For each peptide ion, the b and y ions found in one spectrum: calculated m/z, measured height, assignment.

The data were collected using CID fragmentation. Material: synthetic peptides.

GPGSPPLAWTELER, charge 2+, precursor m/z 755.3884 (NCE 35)
<pre>
• 212.103 (1%) b3+
• 299.135 (3%) b4+
• 304.162 (1%) y2+
• 396.188 (1%) b5+
• 417.246 (1%) y3+
• 493.241 (1%) b6+
• 509.272 (1%) y8++
• 546.288 (1%) y4+
• 557.798 (2%) y9++
• 606.325 (100%) b7+
• 647.336 (4%) y5+
• 649.841 (2%) y11++
• 677.362 (3%) b8+
• 678.351 (1%) y12++
• 726.878 (1%) y13++
• 833.415 (7%) y6+
• 863.441 (2%) b9+
• 904.452 (5%) y7+
• 964.489 (1%) b10+
• 1017.536 (1%) y8+
• 1093.531 (1%) b11+
• 1114.589 (8%) y9+
• 1206.615 (1%) b12+
• 1211.642 (26%) y10+
• 1298.674 (1%) y11+
• 1335.658 (1%) b13+
• 1355.695 (1%) y12+
</pre>

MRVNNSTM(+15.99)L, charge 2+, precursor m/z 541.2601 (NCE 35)
<pre>
• 251.134 (1%) b4++
• 279.137 (28%) y2+
• 288.149 (9%) b2+
• 308.155 (1%) b5++
• 351.671 (1%) b6++
• 380.185 (11%) y3+
• 387.217 (5%) b3+
• 402.195 (1%) b7++
• 467.217 (100%) y4+
• 475.713 (43%) b8++
• 475.740 (43%) y8++
• 501.260 (13%) b4+
• 581.260 (5%) y5+
• 615.303 (22%) b5+
• 695.303 (3%) y6+
• 702.335 (14%) b6+
• 794.371 (10%) y7+
• 803.383 (45%) b7+
• 950.418 (10%) b8+
• 950.472 (10%) y8+
</pre>

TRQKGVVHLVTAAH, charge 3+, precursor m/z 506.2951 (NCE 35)
<pre>
• 156.077 (20%) y1+
• 200.103 (1%) y4++
• 227.114 (5%) y2+
• 258.156 (2%) b2+
• 286.169 (1%) b5++
• 298.151 (3%) y3+
• 306.179 (1%) y6++
• 335.703 (2%) b6++
• 374.709 (27%) y7++
• 385.238 (5%) b7++
• 386.215 (4%) b3+
• 399.199 (10%) y4+
• 424.243 (7%) y8++
• 453.767 (54%) b8++
• 473.777 (11%) y9++
• 498.267 (24%) y5+
• 502.288 (1%) y10++
• 510.309 (2%) b9++
• 514.310 (3%) b4+
• 559.843 (16%) b10++
• 566.335 (2%) y11++
• 571.331 (3%) b5+
• 610.367 (6%) b11++
• 611.351 (35%) y6+
• 630.365 (3%) y12++
• 645.886 (29%) b12++
• 670.399 (10%) b6+
• 681.404 (100%) b13++
• 708.415 (1%) y13++
• 748.410 (11%) y7+
• 769.468 (19%) b7+
• 847.478 (1%) y8+
• 906.527 (1%) b8+
• 946.547 (1%) y9+
• 1003.568 (1%) y10+
• 1019.611 (1%) b9+
</pre>